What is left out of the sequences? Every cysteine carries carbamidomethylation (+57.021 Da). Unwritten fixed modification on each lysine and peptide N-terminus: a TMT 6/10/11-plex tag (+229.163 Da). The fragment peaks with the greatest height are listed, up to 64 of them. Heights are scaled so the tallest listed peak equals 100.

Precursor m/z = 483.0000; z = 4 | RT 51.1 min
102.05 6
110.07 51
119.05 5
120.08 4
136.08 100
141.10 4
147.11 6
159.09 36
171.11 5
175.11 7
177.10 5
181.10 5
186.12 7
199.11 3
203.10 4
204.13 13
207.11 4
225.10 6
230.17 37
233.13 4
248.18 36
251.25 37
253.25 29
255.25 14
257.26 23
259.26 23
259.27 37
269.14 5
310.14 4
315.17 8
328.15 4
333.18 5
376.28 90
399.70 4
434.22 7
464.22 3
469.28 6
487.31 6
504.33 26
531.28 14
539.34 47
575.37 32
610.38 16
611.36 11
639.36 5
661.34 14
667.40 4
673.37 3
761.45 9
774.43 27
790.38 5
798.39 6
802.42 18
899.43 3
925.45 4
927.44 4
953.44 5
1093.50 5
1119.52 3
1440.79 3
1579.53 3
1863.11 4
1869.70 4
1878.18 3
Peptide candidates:
  HSTQDEYGTAAYK, probable
PTMs: only the fixed ones | Calculated mass: 1927.9682 Da | Intensity explained: 39% | Backbone bonds with an ion: 5 of 12 | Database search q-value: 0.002 | Source protein: Actin-modulator (MGAL_10B082711, A0A8B6HGI4) | Species: Mytilus galloprovincialis | Neutral mass: 1927.971 Da
Annotation: y1 at 376.28; y2 at 539.34; y3 at 610.38; b5 at 798.39; b5²⁺ at 399.70; b6 at 927.44; b6²⁺ at 464.22; E immonium at 102.05; H immonium at 110.07; Y immonium at 136.08; cleaved tag at 230.17

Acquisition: The sample originates from Mytilus galloprovincialis. Sample details: run type: fraction series; material: hemocytes; tmt mix: 5 control and 5 Vibrio splendidus infected pools; fraction: high pH fraction 3. Protease used: trypsin. Instrument of acquisition: LTQ Orbitrap Elite.